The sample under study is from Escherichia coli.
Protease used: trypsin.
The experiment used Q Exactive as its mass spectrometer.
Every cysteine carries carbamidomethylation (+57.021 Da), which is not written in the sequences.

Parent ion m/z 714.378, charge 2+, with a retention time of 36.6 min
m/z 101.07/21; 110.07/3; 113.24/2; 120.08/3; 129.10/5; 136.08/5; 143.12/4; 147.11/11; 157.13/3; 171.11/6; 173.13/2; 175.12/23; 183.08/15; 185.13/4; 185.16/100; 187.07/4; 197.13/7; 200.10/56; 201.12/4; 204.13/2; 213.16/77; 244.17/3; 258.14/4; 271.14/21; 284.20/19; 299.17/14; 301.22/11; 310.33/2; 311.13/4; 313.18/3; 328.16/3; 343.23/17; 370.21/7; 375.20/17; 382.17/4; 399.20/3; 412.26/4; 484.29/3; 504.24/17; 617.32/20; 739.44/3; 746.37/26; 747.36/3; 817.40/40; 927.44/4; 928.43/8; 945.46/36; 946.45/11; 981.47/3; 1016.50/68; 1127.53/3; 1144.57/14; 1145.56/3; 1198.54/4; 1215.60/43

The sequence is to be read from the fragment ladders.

A precursor at m/z 714.378 with charge 2+ means a neutral mass of 1426.741 Da.

Here is the y series, read from the C-terminus and starting from water plus a proton (19.018):
y1 175.12: +156.10 = R
y3 375.20: +200.08 = tentatively A + E, order unknown
y4 504.24: +129.04 = E
y5 617.32: +113.08 = L/I
y6 746.37: +129.05 = E
y7 817.40: +71.03 = A
y8 945.46: +128.06 = Q
y9 1016.50: +71.04 = A
y10 1144.57: +128.07 = Q
y11 1215.60: +71.03 = A
Step from the final y ion to the whole peptide (MH+): 212.15 = tentatively L/I + V, order unknown

Starting from a proton (1.007), the b series reads from the N-terminus:
b2 213.16: +212.15 = tentatively L/I + V, order unknown
b3 284.20: +71.04 = A
b4 412.26: +128.06 = Q

The steps fix (212.15 Da)AQAQAELE(200.08 Da)R, where a mass stands for residues that they leave open. Leu and Ile weigh the same, so both are written L.

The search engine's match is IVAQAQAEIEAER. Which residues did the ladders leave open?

IV accounts for the 212.15 gap (calc. 212.152).
AE accounts for the 200.08 gap (calc. 200.080).
Calculated mass 1426.742 Da; observed 1426.741 Da.

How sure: firm
Peak labels: 185.16 is a2+, 213.16 is b2+, 1016.50 is y9+, 200.10 is internal-AQ, 1215.60 is y11+, 817.40 is y7+, 945.46 is y8+, 746.37 is y6+, 175.12 is y1+, 101.07 is imm(Q), 271.14 is internal-AQA, 617.32 is y5+, 284.20 is b3+, 504.24 is y4+, 375.20 is y3+, 1144.57 is y10+, 299.17 is internal-VAQ, 928.43 is y8-NH3+, 370.21 is internal-VAQA, 171.11 is internal-VA, 412.26 is b4+, 143.12 is internal-VA-CO, 927.44 is y8-H2O+, 328.16 is internal-QAQ, 1127.53 is y10-NH3+, 399.20 is internal-AQAQ